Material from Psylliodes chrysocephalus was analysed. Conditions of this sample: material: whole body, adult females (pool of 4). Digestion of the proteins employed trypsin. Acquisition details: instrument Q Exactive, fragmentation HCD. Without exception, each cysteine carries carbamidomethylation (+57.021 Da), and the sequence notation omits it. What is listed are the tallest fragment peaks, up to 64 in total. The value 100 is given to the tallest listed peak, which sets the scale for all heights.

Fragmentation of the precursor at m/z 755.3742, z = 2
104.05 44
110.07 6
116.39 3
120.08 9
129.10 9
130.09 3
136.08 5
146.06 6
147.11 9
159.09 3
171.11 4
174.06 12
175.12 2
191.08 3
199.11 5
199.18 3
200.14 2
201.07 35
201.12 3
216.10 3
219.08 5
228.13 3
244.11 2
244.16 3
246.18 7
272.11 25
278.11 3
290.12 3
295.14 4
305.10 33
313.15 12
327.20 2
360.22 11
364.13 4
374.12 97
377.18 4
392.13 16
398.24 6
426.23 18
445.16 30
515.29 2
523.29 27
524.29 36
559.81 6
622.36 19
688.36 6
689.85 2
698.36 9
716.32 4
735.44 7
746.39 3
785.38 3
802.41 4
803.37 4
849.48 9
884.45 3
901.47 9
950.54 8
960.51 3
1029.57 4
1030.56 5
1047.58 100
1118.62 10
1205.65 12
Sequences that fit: {"(+42.01)-MMSAPTNIVYNVK": 0.99}
Molecular formula: C66H108N16O20S2 | Calculated monoisotopic mass: 1508.7367 Da | Precursor mass error: -1.9 ppm | Bonds covered: 11 of 12 | Taxon: Psylliodes chrysocephalus | Precursor neutral mass: 1508.734 Da | Order not shown by the fragments: P5-T6
What each peak is:
y9	1047.58
b3-H2O	374.12
imm M	104.05
y9++	524.29
int. MS-H2O	201.07
b2	305.10
b4-H2O	445.16
y4	523.29
int. MSA-H2O	272.11
y5	622.36
int. PTNI	426.23
b3	392.13
y11	1205.65
int. PTN	313.15
b1	174.06
y3	360.22
y10	1118.62
y7	849.48
y1	147.11
y1-H2O	129.10
y6	735.44
y2	246.18
int. PTNIVY	688.36
a1	146.06
y10++	559.81
int. MS	219.08
y9-NH3	1030.56
int. PT	199.11
imm Y	136.08
int. PTN-H2O	295.14
int. PT-CO	171.11
int. VYN	377.18
a3	364.13
y9-H2O	1029.57
y1-NH3	130.09
int. YN	278.11
int. NI	228.13
int. TN	216.10
int. MSA	290.12
int. MS-CO	191.08
int. NIV	327.20
int. NI-CO	200.14
y9-H2O++	515.29